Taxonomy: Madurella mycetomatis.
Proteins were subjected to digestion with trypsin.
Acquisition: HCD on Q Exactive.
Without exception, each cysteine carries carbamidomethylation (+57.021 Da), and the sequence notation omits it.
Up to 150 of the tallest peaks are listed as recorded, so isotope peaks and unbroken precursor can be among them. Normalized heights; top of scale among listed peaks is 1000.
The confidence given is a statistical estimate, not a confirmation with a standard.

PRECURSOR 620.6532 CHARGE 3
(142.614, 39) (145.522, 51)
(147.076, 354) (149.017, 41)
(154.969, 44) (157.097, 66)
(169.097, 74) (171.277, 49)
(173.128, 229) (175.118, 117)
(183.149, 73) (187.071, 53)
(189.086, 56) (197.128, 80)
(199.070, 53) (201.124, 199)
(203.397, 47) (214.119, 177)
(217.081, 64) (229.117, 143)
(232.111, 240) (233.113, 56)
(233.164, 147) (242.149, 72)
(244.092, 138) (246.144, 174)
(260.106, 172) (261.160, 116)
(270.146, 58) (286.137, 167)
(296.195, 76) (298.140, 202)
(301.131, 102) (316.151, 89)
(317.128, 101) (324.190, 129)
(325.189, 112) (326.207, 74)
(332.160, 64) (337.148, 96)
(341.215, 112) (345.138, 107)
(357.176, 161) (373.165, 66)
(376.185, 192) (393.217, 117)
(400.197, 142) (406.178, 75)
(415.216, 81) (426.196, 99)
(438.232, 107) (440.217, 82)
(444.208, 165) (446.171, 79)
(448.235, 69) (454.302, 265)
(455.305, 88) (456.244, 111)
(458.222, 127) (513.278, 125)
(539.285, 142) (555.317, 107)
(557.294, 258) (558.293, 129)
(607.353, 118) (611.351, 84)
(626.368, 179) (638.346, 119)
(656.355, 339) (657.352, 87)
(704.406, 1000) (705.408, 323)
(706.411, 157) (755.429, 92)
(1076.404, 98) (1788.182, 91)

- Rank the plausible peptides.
  - VTDGALVVVDTVEGVCVQ (prob. 99%)

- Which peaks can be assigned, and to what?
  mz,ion
147.076,y1+
173.128,a2+
201.124,b2+
229.117,y2-NH3+
242.149,GAL internal
244.092,DGA internal
246.144,y2+
286.137,VEG internal
298.140,b3-H2O+
316.151,b3+
317.128,GVC internal
341.215,GALV internal
345.138,TDGA internal
357.176,DGAL internal
406.178,y3+
415.216,VVDT internal
426.196,b5-H2O+
444.208,b5+
446.171,EGVC internal
539.285,b6-H2O+
557.294,b6+
558.293,b6+ M+1
638.346,b7-H2O+
656.355,b7+
657.352,b7+ M+1
755.429,b8+

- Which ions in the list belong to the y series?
  y1, y2 and y3.

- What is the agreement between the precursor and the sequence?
  The deviation from the calculated m/z of 620.6522 is +1.7 ppm.